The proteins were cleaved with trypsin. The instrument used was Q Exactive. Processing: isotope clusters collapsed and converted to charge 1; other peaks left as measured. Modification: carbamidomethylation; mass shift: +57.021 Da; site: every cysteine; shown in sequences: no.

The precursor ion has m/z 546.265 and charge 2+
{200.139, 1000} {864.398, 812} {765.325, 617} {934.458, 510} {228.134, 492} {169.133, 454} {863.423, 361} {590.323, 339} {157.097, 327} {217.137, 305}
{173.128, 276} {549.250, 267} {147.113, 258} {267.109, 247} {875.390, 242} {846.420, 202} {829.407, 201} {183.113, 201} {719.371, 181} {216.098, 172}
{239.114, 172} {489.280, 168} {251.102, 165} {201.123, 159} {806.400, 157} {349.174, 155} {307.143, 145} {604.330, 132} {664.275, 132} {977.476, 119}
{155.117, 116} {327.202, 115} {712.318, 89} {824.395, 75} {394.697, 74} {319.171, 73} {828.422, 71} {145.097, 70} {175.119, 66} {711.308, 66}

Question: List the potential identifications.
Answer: NLVTDGSEEK - 99%

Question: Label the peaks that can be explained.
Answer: 147.11 y1, 200.14 a2, 228.13 b2, 327.20 b3, 549.25 y5, 664.28 y6, 765.33 y7, 864.40 y8, 977.48 y9

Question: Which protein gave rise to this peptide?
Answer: CXXC-type domain-containing protein (CELE_F36A2.14, Q65ZA8), residues 76 to 85.

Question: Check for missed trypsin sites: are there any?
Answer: Count: 0.